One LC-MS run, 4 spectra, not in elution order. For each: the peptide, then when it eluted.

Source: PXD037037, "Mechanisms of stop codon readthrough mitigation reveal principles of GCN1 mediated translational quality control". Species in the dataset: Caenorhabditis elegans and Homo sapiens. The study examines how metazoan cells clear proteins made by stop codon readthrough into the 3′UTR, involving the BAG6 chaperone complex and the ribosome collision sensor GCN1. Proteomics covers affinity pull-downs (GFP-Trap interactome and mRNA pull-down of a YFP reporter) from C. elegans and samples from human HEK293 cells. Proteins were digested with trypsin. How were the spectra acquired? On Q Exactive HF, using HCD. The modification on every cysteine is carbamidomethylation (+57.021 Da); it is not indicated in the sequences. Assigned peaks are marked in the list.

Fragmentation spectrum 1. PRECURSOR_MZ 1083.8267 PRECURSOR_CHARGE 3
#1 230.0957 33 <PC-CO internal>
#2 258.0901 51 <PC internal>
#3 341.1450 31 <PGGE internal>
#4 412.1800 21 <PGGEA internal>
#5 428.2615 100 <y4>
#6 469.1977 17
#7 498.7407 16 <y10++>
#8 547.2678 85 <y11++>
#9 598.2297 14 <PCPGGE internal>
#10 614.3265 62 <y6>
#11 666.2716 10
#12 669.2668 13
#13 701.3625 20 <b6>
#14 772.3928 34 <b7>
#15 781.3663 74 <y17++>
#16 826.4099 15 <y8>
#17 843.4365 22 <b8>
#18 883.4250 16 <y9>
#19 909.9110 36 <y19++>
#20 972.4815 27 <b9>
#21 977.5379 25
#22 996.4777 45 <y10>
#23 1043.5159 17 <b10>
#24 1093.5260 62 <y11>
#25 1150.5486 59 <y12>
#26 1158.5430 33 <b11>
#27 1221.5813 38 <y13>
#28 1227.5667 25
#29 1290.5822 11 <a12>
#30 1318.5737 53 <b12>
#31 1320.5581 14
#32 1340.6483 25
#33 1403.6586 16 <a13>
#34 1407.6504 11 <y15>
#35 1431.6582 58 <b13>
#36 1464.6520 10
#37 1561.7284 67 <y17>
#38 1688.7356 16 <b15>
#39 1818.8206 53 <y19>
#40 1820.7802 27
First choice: SLTYVHAAEADCIPCPGGEAGPP(+15.99)GPDGEPGVR
Estimated probability: 90%
Recorded at 104.7 min

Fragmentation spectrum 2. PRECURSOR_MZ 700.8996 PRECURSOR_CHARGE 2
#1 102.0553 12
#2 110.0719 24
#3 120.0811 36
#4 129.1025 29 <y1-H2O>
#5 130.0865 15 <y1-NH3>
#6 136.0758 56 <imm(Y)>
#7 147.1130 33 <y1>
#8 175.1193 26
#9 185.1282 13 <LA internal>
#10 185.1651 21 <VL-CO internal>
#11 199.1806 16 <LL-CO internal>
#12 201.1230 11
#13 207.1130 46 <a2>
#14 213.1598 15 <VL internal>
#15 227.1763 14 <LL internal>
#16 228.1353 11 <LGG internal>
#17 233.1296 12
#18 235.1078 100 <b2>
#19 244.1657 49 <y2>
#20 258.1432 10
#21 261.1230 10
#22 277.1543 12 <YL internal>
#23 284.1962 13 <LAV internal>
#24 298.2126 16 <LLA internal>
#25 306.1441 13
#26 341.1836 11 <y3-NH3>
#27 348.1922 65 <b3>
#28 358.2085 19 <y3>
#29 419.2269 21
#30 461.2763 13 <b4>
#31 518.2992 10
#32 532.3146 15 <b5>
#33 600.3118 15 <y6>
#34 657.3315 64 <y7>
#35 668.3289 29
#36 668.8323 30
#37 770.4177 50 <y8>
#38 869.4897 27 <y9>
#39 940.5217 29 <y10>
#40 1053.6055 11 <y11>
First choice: AYLLAVLGGNANPK
Estimated probability: 99%
Recorded at 131.2 min

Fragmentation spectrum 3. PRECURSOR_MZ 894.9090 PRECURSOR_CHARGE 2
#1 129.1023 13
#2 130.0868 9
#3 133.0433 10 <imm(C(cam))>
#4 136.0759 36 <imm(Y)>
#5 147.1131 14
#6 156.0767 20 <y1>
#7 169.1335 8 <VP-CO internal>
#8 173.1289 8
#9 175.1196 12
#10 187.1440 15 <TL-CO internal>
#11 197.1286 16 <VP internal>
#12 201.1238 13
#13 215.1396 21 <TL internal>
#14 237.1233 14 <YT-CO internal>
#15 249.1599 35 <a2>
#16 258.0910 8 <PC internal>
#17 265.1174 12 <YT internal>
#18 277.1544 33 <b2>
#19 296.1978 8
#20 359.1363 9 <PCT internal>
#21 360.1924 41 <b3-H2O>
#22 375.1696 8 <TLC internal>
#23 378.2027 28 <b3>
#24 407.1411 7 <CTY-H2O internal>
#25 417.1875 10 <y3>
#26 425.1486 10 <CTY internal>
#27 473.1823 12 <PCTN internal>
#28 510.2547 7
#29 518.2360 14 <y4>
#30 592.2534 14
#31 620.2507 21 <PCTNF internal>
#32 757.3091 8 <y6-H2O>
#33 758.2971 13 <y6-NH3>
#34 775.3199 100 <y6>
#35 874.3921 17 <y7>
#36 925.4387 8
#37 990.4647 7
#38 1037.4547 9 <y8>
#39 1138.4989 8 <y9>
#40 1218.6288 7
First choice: LYTLCTYVPCTNFH
Estimated probability: 99%
Recorded at 133.2 min

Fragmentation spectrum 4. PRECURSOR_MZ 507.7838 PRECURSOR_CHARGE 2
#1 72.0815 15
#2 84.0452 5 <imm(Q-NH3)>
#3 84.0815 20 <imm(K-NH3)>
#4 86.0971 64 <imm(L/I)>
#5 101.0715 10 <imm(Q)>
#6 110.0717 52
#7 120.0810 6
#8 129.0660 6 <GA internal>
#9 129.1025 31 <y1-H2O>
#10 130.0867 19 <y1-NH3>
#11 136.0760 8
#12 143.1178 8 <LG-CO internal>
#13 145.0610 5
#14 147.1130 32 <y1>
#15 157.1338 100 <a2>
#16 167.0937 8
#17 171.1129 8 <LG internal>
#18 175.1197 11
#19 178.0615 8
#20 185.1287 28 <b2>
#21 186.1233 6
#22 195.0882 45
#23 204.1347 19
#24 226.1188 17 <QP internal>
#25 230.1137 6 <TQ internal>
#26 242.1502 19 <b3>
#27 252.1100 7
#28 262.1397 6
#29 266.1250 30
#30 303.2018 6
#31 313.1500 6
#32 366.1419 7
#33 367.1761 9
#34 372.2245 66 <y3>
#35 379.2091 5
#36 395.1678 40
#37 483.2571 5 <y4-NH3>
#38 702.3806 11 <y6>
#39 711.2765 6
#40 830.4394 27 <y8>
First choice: ALGATTQPQK
Estimated probability: 99%
Recorded at 21.1 min